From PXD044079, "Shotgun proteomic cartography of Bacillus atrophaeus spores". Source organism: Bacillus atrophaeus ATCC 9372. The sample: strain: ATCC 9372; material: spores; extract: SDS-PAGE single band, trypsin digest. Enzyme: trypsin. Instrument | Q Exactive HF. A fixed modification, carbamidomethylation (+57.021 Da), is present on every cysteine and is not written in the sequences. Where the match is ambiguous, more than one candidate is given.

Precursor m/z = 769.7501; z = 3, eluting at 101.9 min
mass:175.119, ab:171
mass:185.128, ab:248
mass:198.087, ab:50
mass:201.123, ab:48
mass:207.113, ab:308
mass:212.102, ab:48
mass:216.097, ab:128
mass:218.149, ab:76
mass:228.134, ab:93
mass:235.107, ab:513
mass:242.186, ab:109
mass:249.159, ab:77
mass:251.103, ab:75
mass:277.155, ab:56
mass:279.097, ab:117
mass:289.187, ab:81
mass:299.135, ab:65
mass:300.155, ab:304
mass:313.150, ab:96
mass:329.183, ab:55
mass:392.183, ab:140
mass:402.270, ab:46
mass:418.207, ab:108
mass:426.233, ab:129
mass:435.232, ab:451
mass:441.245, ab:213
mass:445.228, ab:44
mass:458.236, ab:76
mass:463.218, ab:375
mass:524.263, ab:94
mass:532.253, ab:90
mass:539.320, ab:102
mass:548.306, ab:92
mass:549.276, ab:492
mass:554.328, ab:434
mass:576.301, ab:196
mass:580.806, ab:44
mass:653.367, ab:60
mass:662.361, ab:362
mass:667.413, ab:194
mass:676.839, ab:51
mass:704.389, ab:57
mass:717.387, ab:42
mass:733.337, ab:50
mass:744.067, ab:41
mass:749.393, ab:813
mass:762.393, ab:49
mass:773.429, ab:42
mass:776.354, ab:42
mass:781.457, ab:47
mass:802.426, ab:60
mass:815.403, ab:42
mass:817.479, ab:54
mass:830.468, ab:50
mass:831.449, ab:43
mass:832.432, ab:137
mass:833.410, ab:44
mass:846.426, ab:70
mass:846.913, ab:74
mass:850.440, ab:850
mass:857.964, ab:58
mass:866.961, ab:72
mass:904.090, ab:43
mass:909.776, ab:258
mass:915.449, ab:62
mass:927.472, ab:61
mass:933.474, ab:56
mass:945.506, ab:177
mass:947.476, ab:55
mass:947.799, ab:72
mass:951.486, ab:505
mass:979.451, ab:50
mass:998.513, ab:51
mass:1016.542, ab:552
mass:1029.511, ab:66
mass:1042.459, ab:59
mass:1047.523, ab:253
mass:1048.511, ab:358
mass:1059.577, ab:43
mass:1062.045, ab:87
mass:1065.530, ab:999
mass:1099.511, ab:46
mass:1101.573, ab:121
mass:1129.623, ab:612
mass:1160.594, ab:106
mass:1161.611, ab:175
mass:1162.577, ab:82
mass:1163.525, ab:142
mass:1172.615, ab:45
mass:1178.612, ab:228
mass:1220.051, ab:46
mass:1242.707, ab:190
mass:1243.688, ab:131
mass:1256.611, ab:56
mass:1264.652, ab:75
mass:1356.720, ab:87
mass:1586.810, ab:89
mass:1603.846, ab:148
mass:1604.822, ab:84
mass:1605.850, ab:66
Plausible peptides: {"AIDYLKPGSAIINTTSINPYR": "99%"}
Mods: none
Chemical formula: C104H167N27O32
Intensity explained: 68%
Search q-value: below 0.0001
Species: Bacillus atrophaeus
Precursor neutral mass: 2306.228 Da
Explained peaks: 1065.530: y9, 850.440: y7, 749.393: y6, 1129.623: b11, 1016.542: b10, 951.486: y8, 549.276: y4, 435.232: y3, 463.218: b4, 662.361: y5, 1048.511: y9-NH3, 300.155: b3, 1047.523: y9-H2O, 185.128: b2, 1178.612: y10, 576.301: b5, 1242.707: b12, 945.506: b9, 175.119: y1, 1603.846: y15, 392.183: internal IDY, 832.432: y7-H2O, 426.233: internal PGSAI, 216.097: internal NT, 279.097: internal DY, 242.186: internal LK, 418.207: y3-NH3, 1160.594: y10-H2O, 539.320: internal PGSAII, 313.150: internal PGSA, 524.263: y9-H2O 2+, 228.134: internal IN, 548.306: a5, 532.253: y4-NH3, 1586.810: y15-NH3, 249.159: internal YL-CO, 251.103: internal DY-CO, 802.426: y15 2+, 857.964: y16-NH3 2+, 277.155: internal YL, 933.474: y8-H2O, 329.183: internal INT, 198.087: internal NT-H2O, 212.102: internal NP, 201.123: internal SI, 833.410: y7-NH3, 580.806: y10-H2O 2+